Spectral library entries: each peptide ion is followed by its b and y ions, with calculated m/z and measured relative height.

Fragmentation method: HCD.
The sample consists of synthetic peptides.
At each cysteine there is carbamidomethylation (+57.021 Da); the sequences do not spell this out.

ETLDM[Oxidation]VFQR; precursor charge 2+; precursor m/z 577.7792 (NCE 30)
175.1190;34 [y1]|231.0975;21 [b2]|303.1775;39 [y2]|
348.6785;7 [y5(2+)]|406.1920;8 [y6(2+)]|450.2459;100 [y3]|
459.2086;3 [b4]|462.7340;18 [y7(2+)]|513.2579;4 [y8(2+)]|
549.3143;62 [y4]|606.2440;1 [b5]|696.3497;43 [y5]|
705.3124;1 [b6]|811.3767;94 [y6]|924.4608;39 [y7]|
1025.5084;2 [y8]

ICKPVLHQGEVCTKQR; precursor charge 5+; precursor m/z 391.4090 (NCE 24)
175.1190;4 [y1]|266.6637;1 [y4(2+)]|274.1220;2 [b2]|
303.1775;4 [y2]|346.6790;6 [y5(2+)]|369.1855;1 [y9(3+)]|
388.2061;3 [b10(3+)]|396.2133;6 [y6(2+)]|414.8718;4 [y10(3+)]|
424.7442;2 [b7(2+)]|431.2725;2 [y3]|452.5665;2 [y11(3+)]|
460.7346;100 [y7(2+)]|489.2453;10 [y8(2+)]|517.9402;28 [y13(3+)]|
532.3202;3 [y4]|553.2746;8 [y9(2+)]|581.8055;1 [b10(2+)]|
598.3381;2 [b5]|621.8040;4 [y10(2+)]|678.3461;4 [y11(2+)]|
692.3508;3 [y5]

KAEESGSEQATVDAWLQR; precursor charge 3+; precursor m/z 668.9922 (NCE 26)
175.1190;12 [y1]|200.1394;2 [b2]|303.1775;17 [y2]|
329.1819;3 [b3]|409.6800;7 [b8(2+)]|416.2616;22 [y3]|
444.2403;6 [y7(2+)]|458.2245;8 [b4]|473.7093;16 [b9(2+)]|
494.7642;2 [y8(2+)]|509.2278;23 [b10(2+)]|530.2827;2 [y9(2+)]|
545.2566;3 [b5]|559.7516;18 [b11(2+)]|594.3120;2 [y10(2+)]|
602.3409;36 [y4]|666.7993;3 [b13(2+)]|673.3780;27 [y5]|
689.3101;10 [b7]|702.3179;4 [b14(2+)]|788.4050;100 [y6]|
818.3527;16 [b8]|887.4734;41 [y7]|946.4113;21 [b9]|
988.5211;33 [y8]|1017.4484;19 [b10]|1059.5582;13 [y9]|
1118.4960;10 [b11]|1403.6285;2 [b14]

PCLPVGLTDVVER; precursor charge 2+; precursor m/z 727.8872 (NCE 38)
175.1190;14 [y1]|258.0907;100 [b2]|304.1616;2 [y2]|
371.1747;17 [b3]|403.2299;3 [y3]|468.2275;2 [b4]|
502.2984;22 [y4]|542.8035;4 [y10(2+)]|567.2960;1 [b5]|
617.3253;3 [y5]|718.3730;6 [y6]|737.4014;1 [b7]|
831.4570;4 [y7]|888.4785;22 [y8]|987.5469;9 [y9]|
1084.5997;77 [y10]|1197.6837;11 [y11]|1357.7144;3 [y12]

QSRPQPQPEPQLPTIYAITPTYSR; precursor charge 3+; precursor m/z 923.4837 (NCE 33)
175.1190;6 [y1]|347.6852;2 [b6(2+)]|372.1990;10 [b3]|
411.7145;5 [b7(2+)]|425.2143;5 [y3]|460.2408;3 [b8(2+)]|
524.7621;9 [b9(2+)]|573.2885;4 [b10(2+)]|597.3104;18 [b5]|
623.3148;31 [y5]|637.3178;12 [b11(2+)]|691.8694;3 [y12(2+)]|
693.8599;14 [b12(2+)]|694.3631;17 [b6]|724.3624;37 [y6]|
822.4217;49 [b7]|837.4465;35 [y7]|849.4521;4 [b15(2+)]|
908.4836;44 [y8]|1048.5171;64 [b9]|1071.5470;69 [y9]|
1073.5682;6 [b19(2+)]|1184.6310;15 [y10]|1273.6284;14 [b11]|
1285.6787;11 [y11]|1382.7314;100 [y12]|1386.7124;28 [b12]|
1495.8156;5 [y13]|1720.9269;4 [y15]

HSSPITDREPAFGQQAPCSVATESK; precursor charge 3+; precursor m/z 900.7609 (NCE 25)
147.1128;7 [y1]|225.0982;100 [b2]|234.1448;27 [y2]|
312.1302;27 [b3]|363.1874;8 [y3]|464.2351;11 [y4]|
489.7317;10 [y9(2+)]|512.2463;7 [b9(2+)]|522.2671;3 [b5]|
525.2502;3 [y10(2+)]|535.2722;15 [y5]|596.2913;8 [b11(2+)]|
669.8255;11 [b12(2+)]|698.3362;5 [b13(2+)]|721.3727;5 [y7]|
738.3417;8 [b7]|755.3538;6 [y14(2+)]|762.3655;17 [b14(2+)]|
826.3948;36 [b15(2+)]|839.3987;4 [y16(2+)]|861.9133;79 [b16(2+)]|
881.4033;5 [y8]|978.4561;61 [y9]|981.9705;14 [y18(2+)]|
990.4551;5 [b18(2+)]|1023.4854;5 [b9]|1033.9711;3 [b19(2+)]|
1049.4932;17 [y10]|1083.5052;7 [b20(2+)]|1090.0078;5 [y20(2+)]|
1119.0238;7 [b21(2+)]|1169.5477;4 [b22(2+)]|1177.5518;6 [y11]|
1191.5753;4 [b11]|1195.0763;52 [y22(2+)]|1234.0690;11 [b23(2+)]|
1238.5923;59 [y23(2+)]|1277.5850;5 [b24(2+)]|1282.1083;44 [y24(2+)]|
1362.6318;6 [y13]|1395.6652;3 [b13]

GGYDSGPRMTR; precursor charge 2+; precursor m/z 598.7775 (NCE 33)
115.0502;1 [b2]|175.1190;19 [y1]|276.1666;3 [y2]|
278.1135;5 [b3]|359.1949;6 [y6(2+)]|393.1405;4 [b4]|
402.7109;100 [y7(2+)]|407.2071;3 [y3]|460.2244;4 [y8(2+)]|
480.1725;1 [b5]|541.7560;4 [y9(2+)]|570.2667;2 [y10(2+)]|
660.3610;2 [y5]|790.3478;2 [b8]|1022.4360;9 [b10]

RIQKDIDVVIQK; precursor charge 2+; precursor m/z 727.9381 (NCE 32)
147.1128;45 [y1]|275.1714;75 [y2]|388.2554;44 [y3]|
398.2510;21 [b3]|435.2456;25 [b7(2+)]|484.7798;71 [b8(2+)]|
529.3162;27 [y9(2+)]|534.3140;65 [b9(2+)]|586.3923;22 [y5]|
590.8561;23 [b10(2+)]|641.3729;49 [b5]|654.8853;15 [b11(2+)]|
869.4839;83 [b7]|968.5524;46 [b8]|1067.6207;100 [b9]|
1180.7048;61 [b10]|1308.7634;18 [b11]

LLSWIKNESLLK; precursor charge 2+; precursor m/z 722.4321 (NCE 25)
147.1128;25 [y1]|227.1754;18 [b2]|260.1969;17 [y2]|
314.2074;8 [b3]|373.2809;3 [y3]|460.3130;10 [y4]|
500.2867;11 [b4]|536.2953;4 [b9(2+)]|565.8320;20 [y9(2+)]|
589.3555;2 [y5]|592.8373;5 [b10(2+)]|609.3481;100 [y10(2+)]|
613.3708;9 [b5]|665.8901;26 [y11(2+)]|703.3985;20 [y6]|
741.4658;2 [b6]|831.4935;35 [y7]|855.5087;2 [b7]|
944.5775;23 [y8]|984.5513;8 [b8]|1071.5834;10 [b9]|
1130.6569;9 [y9]|1184.6674;16 [b10]|1217.6888;31 [y10]|
1297.7515;13 [b11]

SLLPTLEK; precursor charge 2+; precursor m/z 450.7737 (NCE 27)
147.1128;2 [y1]|201.1234;64 [b2]|276.1554;3 [y2]|
294.1736;11 [y5(2+)]|314.2074;7 [b3]|350.7156;11 [y6(2+)]|
389.2395;5 [y3]|407.2577;1 [y7(2+)]|490.2871;5 [y4]|
587.3399;100 [y5]|700.4240;57 [y6]|813.5081;1 [y7]